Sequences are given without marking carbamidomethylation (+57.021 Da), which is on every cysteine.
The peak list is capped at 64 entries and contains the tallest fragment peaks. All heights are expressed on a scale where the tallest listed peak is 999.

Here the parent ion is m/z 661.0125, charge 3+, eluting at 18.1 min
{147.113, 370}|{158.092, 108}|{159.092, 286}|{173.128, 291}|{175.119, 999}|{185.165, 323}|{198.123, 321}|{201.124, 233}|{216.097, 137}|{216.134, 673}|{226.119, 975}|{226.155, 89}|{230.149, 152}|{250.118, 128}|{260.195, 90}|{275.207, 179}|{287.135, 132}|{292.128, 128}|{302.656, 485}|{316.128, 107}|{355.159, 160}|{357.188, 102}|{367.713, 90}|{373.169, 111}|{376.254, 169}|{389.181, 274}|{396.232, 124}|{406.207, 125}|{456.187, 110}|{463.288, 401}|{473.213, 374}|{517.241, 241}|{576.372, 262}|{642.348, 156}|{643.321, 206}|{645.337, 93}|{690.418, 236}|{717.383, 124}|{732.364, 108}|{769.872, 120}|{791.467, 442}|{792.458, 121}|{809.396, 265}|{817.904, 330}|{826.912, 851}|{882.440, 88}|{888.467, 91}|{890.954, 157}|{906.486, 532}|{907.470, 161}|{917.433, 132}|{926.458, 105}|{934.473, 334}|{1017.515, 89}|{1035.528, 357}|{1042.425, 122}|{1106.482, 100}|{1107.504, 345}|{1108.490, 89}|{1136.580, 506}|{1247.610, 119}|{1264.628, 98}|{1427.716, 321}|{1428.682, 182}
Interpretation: ISKPQYQTEDTNLSTKK
Probability correct: 0.99
Mods: none; Mass error: -0.4 ppm; Bonds covered: 15 of 16; Observed mass: 1980.016 Da
Peak identities:
147.113: y1+ +K
275.207: y2+ +K
376.254: y3+ +T
463.288: y4+ +S
576.372: y5+ +L
690.418: y6+ +N
791.467: y7+ +T
396.232: y7++
906.486: y8+ +D
1035.528: y9+ +E
1136.580: y10+ +T
1264.628: y11+ +Q
1427.716: y12+ +Y
826.912: y14++ +PQ
890.954: y15++ +K
934.473: y16++ +S
201.124: b2+ +IS
717.383: b6+
888.467: y8-H2O+
1017.515: y9-H2O+
1247.610: y11-NH3+
769.872: y13-NH3++
817.904: y14-H2O++
882.440: y15-NH3++
173.128: a2+
198.123: internal-PQ-CO
216.097: internal-TN
216.134: internal-SK
226.119: internal-PQ
226.155: internal-KP
230.149: internal-TK
292.128: internal-QY
389.181: internal-PQY
517.241: internal-PQYQ

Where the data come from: This one is from Echinococcus multilocularis. Experimental condition: material: metacestode vesicle tissue; method: nanoLC C18, Q Exactive, data-dependent label-free. Digestion enzyme: trypsin. Ions fragmented via HCD.